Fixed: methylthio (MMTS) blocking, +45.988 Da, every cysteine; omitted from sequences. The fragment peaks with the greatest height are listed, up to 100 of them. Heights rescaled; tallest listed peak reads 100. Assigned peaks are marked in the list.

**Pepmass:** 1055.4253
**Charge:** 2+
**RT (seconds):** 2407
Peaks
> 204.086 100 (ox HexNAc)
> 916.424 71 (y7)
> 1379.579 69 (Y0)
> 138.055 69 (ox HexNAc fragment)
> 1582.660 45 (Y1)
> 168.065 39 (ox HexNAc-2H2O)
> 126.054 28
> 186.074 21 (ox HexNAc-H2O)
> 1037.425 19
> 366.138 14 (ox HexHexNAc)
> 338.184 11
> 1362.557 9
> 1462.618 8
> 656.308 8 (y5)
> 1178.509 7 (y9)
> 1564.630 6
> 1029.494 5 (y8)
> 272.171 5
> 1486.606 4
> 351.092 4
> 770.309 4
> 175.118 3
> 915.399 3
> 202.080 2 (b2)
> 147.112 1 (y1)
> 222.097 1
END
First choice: N[+730.2644]SCIPYSQMYK - 90%
Mods: an N-glycan of composition HexNAc2Hex2 on N1
Formula: C87H136N16O38S3
Theoretical neutral mass: 2108.8364 Da
Mass error: -0.1 ppm
Matched intensity: 81%
Precursor neutral mass: 2108.836 Da
Stretches of unproven order: N1-S2, P5-Y6, S7-Y10

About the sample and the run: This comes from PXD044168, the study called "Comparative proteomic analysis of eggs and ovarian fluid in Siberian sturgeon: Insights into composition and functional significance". The origin of the sample is Acipenser baerii. The digestion used trypsin. These spectra were measured on Orbitrap Exploris 480.